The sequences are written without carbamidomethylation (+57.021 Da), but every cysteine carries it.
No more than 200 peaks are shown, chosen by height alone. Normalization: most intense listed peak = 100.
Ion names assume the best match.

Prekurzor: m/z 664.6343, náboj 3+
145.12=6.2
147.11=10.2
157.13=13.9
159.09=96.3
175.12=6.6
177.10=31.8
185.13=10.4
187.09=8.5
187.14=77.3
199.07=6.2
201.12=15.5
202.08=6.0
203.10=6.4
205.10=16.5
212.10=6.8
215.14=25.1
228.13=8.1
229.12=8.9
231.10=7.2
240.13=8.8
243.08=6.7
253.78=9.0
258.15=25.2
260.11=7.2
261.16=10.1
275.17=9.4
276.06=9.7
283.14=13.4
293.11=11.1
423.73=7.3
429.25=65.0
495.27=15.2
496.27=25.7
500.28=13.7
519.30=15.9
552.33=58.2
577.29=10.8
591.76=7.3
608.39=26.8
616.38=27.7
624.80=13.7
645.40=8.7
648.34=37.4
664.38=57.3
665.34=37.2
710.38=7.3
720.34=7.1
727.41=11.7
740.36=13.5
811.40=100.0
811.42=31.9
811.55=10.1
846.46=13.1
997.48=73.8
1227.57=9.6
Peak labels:
147.11 y1 +K
275.17 y2 +Q
519.30 y4 +LM
648.34 y5 +E
811.40 y6 +Y
997.48 y7 +W
1227.57 y9 +TE
215.14 b2 +TL
258.15 y2-NH3
187.14 a2
201.12 internal LD-CO
203.10 internal TE-CO
229.12 internal LD
231.10 internal TE
260.11 internal MQ
276.06 internal DC
293.11 internal YE
159.09 W immonium
Best candidate: TLDCFQTEWYELMQK
Confidence: high
Alternative assignments: nothing close
Chemical formula: C89H130N20O28S2
Intensity explained: 46%
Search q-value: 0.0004
Precursor neutral mass: 1990.881 Da

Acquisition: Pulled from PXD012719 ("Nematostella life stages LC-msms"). Sample organism: Nematostella vectensis. The digesting enzyme was trypsin. Spectra were acquired on Q Exactive. Processing: isotope clusters collapsed and converted to charge 1; other peaks left as measured.